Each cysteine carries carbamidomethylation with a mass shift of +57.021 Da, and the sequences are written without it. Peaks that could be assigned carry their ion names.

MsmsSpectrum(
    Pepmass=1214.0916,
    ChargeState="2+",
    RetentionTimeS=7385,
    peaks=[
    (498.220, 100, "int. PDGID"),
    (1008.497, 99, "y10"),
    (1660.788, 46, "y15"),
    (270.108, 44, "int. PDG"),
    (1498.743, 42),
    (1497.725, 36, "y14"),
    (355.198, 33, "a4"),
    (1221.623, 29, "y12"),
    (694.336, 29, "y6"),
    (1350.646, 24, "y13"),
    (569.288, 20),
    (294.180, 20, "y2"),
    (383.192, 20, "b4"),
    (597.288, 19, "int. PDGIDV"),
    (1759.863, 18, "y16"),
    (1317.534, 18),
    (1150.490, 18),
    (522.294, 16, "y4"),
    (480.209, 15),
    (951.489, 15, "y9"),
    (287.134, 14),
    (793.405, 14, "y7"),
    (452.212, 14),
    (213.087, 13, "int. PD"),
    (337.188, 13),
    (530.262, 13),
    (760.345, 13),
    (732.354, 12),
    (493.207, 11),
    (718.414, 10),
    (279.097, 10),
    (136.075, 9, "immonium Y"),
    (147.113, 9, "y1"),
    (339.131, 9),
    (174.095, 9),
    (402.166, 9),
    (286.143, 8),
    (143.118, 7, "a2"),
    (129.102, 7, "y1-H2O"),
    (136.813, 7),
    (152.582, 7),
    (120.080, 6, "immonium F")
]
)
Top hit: AVPDGIDVYFENVGGTVGDEVFK - high
PTMs: none | Calculated monoisotopic mass: 2426.1642 Da | Precursor mass error: +1.8 ppm | Explained intensity: 69% | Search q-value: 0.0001 | Measured neutral mass: 2426.169 Da

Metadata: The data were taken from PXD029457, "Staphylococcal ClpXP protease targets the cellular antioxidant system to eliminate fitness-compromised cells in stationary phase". The sample comes from Staphylococcus aureus. Digestion: trypsin. Instrument = Orbitrap Fusion Lumos.